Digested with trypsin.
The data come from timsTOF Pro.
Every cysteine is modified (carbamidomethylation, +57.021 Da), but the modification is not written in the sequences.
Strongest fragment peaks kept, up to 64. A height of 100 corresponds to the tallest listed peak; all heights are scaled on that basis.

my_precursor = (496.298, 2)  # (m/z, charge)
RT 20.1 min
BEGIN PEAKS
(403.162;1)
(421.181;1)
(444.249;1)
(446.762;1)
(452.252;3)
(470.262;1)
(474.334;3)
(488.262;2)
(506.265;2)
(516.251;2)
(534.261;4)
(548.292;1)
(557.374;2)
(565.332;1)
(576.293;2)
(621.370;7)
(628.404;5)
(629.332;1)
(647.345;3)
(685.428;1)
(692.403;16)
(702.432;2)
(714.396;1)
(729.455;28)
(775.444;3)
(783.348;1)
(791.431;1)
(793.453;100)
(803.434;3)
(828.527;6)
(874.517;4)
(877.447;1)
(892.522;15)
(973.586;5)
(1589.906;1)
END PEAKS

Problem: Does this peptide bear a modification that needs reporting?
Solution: Reportable modification: yes; oxidation on M5.

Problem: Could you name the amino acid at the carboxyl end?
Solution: Lysine (K)

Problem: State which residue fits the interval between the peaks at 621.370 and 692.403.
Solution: Subtraction gives 71.033, which matches the residue mass of alanine (A) (71.037).

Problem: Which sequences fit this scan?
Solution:
1. VVTAM[+15.9949]TLLK (prob. 99%)

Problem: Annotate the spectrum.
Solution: 474.334 [y4+]; 621.370 [y5+]; 692.403 [y6+]; 793.453 [y7+]; 892.522 [y8+]; 446.762 [y8++]; 628.404 [y6-CH4SO+]; 729.455 [y7-CH4SO+]; 775.444 [y7-H2O+]; 828.527 [y8-CH4SO+]; 874.517 [y8-H2O+]; 714.396 [b7-H2O+]

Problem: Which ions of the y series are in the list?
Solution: y4, y5, y6, y7 and y8.

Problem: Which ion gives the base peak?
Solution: The identity of the m/z 793.453 peak is y7+: the last 7 residues (TAMTLLK), charge 1+.

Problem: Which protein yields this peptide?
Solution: proteasome endopeptidase complex (AM588_10006455, A0A0W8DC75), residues 145 to 153 (other genes whose proteins hold it: 2).